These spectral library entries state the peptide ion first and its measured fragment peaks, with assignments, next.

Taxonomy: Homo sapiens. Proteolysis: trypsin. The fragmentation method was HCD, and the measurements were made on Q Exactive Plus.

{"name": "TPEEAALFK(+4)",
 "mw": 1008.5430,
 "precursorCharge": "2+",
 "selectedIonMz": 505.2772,
 "mz_array": [120.081,127.087,129.103,133.128,134.112,136.076,137.117,147.113,149.046,151.138,153.103,155.082,155.127,167.055,171.113,173.129,181.098,185.128,199.108,201.124,226.119,227.103,237.124,256.166,272.123,298.207,299.062,301.060,310.140,312.120,315.203,321.238,324.712,328.151,330.125,356.145,383.157,400.984,401.165,411.291,413.240,414.135,417.035,418.997,427.185,434.322,445.749,454.251,454.756,482.330,495.738,498.220,514.251,549.348,553.366,581.266,583.307,599.271,611.305,682.408,793.439,810.441,811.451,908.507],
 "intensity_array": [0.358,0.041,0.070,0.251,0.183,0.108,0.044,0.057,0.084,0.323,0.055,0.047,0.041,0.089,0.344,0.118,0.041,0.039,0.374,0.042,0.044,0.240,0.056,0.046,0.042,0.348,0.089,0.116,0.049,0.054,0.064,0.044,0.040,0.048,0.048,0.135,0.059,0.074,0.079,0.108,0.040,0.042,0.107,0.101,0.075,0.154,0.095,0.052,1.000,0.107,0.128,0.134,0.047,0.216,0.171,0.070,0.067,0.089,0.099,0.356,0.081,0.040,0.583,0.148],
 "ann": ["immonium F","","","y1-H2O","y1-NH3","","","","","y1","","","","","a2","","b2-H2O","AL internal","b2","","","PE internal","","AAL internal","EAA internal","y2","","","b3-H2O","","","","","b3","","PEE internal","","","EEAA internal","y3","","","","","PEEA internal","","y8-H2O^2","","y8^2","y4","","PEEAA internal","","","y5","","","b6","PEEAAL internal","y6","y7-H2O","","y7","y8"]}
Conf.: 99%

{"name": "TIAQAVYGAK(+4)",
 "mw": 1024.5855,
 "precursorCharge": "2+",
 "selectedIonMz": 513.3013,
 "mz_array": [115.050,120.081,129.102,133.128,136.076,142.123,143.118,145.097,151.138,169.134,171.112,173.092,173.129,175.119,176.094,183.077,185.128,187.144,193.082,200.103,201.124,204.089,215.139,221.129,222.176,249.124,254.149,271.140,279.196,286.175,299.172,342.214,345.189,358.190,361.710,368.194,370.210,379.235,396.227,404.736,441.253,442.260,457.279,462.235,492.319,505.276,517.270,541.331,570.360,607.342,612.367,710.358,715.374,722.407,723.402,740.424,753.361,794.433,809.435,810.424,811.463,826.477,828.459,852.430],
 "intensity_array": [0.027,0.076,0.018,0.024,0.044,0.030,0.068,0.025,0.028,0.015,0.024,0.038,0.060,0.013,0.060,0.020,0.017,1.000,0.016,0.065,0.016,0.014,0.190,0.039,0.018,0.013,0.011,0.087,0.073,0.022,0.018,0.020,0.011,0.012,0.016,0.016,0.043,0.026,0.011,0.013,0.011,0.140,0.038,0.012,0.029,0.011,0.011,0.049,0.012,0.017,0.140,0.011,0.044,0.011,0.049,0.063,0.030,0.016,0.021,0.040,0.425,0.013,0.011,0.011],
 "ann": ["","","","y1-H2O","immonium Y","","AV-CO internal","","y1","","AV internal","","","","","","IA internal","a2","","AQ internal","","","b2","","y2","","","AQA internal","y3","b3","QAV internal","","","","","","AQAV internal","","b4-H2O","","","y4","","QAVY internal","","","","y5","","","y6","","","","y7-NH3","y7","","y8-NH3","","","y8","","",""]}
Conf.: 99%

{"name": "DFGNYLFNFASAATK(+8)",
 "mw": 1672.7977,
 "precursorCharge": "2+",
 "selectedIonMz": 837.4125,
 "mz_array": [155.127,159.093,172.072,173.129,181.139,187.144,201.123,205.099,215.140,235.108,237.123,250.119,256.176,262.118,263.103,278.113,290.114,302.116,307.142,318.111,319.142,320.123,327.212,331.165,335.136,342.692,343.199,353.149,371.196,389.145,391.212,398.249,403.200,406.175,409.190,434.170,440.247,455.256,468.246,485.282,545.240,550.259,552.212,555.320,556.323,565.300,569.239,578.263,580.206,597.231,647.276,665.294,693.297,703.384,815.411,817.434,946.500,962.529,964.499,974.490,1060.566,1077.589,1240.634,1411.724],
 "intensity_array": [0.120,0.133,0.143,0.069,0.069,0.309,0.129,0.075,0.105,1.000,0.072,0.079,0.149,0.130,0.532,0.073,0.091,0.065,0.074,0.064,0.135,0.230,0.215,0.075,0.209,0.069,0.103,0.127,0.083,0.143,0.093,0.209,0.147,0.066,0.080,0.222,0.066,0.085,0.080,0.337,0.069,0.068,0.164,0.069,0.225,0.085,0.081,0.064,0.102,0.240,0.064,0.135,0.092,0.326,0.072,0.512,0.076,0.097,0.990,0.086,0.094,0.564,0.258,0.130],
 "ann": ["y1","","GN internal","","","","","FG internal","","a2","","NY-CO internal","y2","FN internal","b2","NY internal","","b3-H2O","","","FGN internal","b3","y3","SAAT internal","GNY internal","","","","","","","y4","","a4","FNF internal","b4","","","y5-NH3","y5","","","","","y6","","a5","","b5-NH3","b5","","","b6-NH3","y7","","y8","y9-H2O","","y9","","y10-NH3","y10","y11","y13"]}
Conf.: 99%

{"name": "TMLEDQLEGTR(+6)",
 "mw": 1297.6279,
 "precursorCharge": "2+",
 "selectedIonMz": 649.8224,
 "mz_array": [136.076,143.046,157.097,157.133,173.129,181.139,185.092,185.128,187.088,187.144,197.129,201.124,205.101,215.139,217.082,217.137,233.096,243.134,244.093,245.132,274.118,282.187,302.114,312.156,339.208,346.181,355.126,358.159,373.138,397.301,460.271,468.255,486.222,511.294,526.344,581.336,586.351,624.379,625.403,641.336,691.381,692.367,709.395,712.445,753.417,799.428,807.400,823.415,824.421,825.413,854.477,882.462,935.458,936.436,952.471,953.464,996.507,1030.528,1048.542,1049.531,1065.547,1066.548,1084.490,1197.588],
 "intensity_array": [0.039,0.027,0.692,0.173,0.039,0.105,0.029,0.056,0.027,0.149,0.037,0.032,0.959,0.208,0.037,0.102,0.679,0.144,0.042,0.036,0.085,0.028,0.031,0.036,0.222,0.092,0.029,0.056,0.027,0.036,0.031,0.177,0.036,0.027,0.035,0.183,0.026,0.041,0.026,0.045,0.028,0.066,0.313,0.085,0.040,0.026,0.028,0.025,0.612,0.152,0.026,0.034,0.081,0.044,0.034,0.798,0.080,0.026,0.027,0.026,0.043,1.000,0.026,0.035],
 "ann": ["","","","","","y1","","","","","","","a2","LE-CO internal","","ML-CO internal","b2","LE internal","DQ internal","ML internal","","y2","","","y3","b3","EDQ-H2O internal","LED internal","EDQ internal","","","y4","LEDQ internal","","","y5","","","","","y6-H2O","y6-NH3","y6","","","","y7-NH3","","y7","","","","y8-H2O","y8-NH3","","y8","","","y9-H2O","y9-NH3","","y9","","y10"]}
Conf.: 99%